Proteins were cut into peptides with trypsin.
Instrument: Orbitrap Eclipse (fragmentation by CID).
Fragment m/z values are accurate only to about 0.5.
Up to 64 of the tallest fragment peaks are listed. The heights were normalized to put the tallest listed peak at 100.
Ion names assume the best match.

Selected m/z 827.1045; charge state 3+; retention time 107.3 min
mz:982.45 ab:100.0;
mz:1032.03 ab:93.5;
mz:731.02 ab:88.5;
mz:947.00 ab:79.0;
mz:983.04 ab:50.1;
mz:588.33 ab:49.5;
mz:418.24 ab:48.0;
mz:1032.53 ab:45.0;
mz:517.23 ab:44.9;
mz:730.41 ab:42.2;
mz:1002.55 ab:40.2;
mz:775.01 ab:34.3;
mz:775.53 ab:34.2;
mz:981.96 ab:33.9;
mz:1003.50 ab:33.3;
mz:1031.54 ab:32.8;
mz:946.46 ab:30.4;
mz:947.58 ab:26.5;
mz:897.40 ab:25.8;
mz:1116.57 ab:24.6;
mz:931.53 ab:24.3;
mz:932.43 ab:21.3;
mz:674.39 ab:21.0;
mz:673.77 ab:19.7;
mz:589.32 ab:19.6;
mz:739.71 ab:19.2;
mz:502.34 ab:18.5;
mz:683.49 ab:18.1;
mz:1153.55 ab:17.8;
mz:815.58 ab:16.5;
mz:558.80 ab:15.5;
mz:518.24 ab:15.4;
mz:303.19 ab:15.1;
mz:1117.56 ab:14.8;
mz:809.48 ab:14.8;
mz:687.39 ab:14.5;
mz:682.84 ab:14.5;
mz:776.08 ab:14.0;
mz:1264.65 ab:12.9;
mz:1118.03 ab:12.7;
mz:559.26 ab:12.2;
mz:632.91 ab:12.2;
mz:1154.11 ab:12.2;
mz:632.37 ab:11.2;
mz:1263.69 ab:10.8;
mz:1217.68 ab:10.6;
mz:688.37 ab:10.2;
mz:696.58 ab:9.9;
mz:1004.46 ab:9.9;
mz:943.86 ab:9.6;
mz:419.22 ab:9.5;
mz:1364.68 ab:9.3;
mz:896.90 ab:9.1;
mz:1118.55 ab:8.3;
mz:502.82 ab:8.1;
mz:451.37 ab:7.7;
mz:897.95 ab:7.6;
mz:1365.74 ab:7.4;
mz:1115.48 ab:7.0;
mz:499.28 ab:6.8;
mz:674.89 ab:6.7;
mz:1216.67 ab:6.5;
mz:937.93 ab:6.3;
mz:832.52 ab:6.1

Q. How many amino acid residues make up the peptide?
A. It has 21 residues.

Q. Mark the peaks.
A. 303.19 -> y3; 418.24 -> y4; 517.23 -> y5; 588.33 -> y6; 687.39 -> y7; 931.53 -> y9; 1002.55 -> y10; 1115.48 -> y11; 1216.67 -> y12; 832.52 -> b5; 1116.57 -> b8; 1263.69 -> b9; 1364.68 -> b10; 739.71 -> b11(2+); 775.01 -> b12(2+); 897.40 -> b14(2+); 947.00 -> b15(2+); 982.45 -> b16(2+); 1032.03 -> b17(2+); 1118.03 -> b19(2+); 1153.55 -> b20(2+); 499.28 -> y5-H2O; 682.84 -> b10(2+) or y13(2+); 419.22 -> y4 iso1; 518.24 -> y5 iso1; 589.32 -> y6 iso1; 1365.74 -> b10 iso1

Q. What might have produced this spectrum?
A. [+304.2071]-EVADLNGLFTLADEVAVDGAR (99%)

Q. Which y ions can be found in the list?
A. y3, y4, y5, y6, y7, y9, y10, y11 and y12.

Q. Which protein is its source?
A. glucarate dehydratase (KY5_2660c, A0A291Q806), residues 74 to 94.

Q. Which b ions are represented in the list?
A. b5, b8, b9, b10, b11, b12, b14, b15, b16, b17, b19 and b20.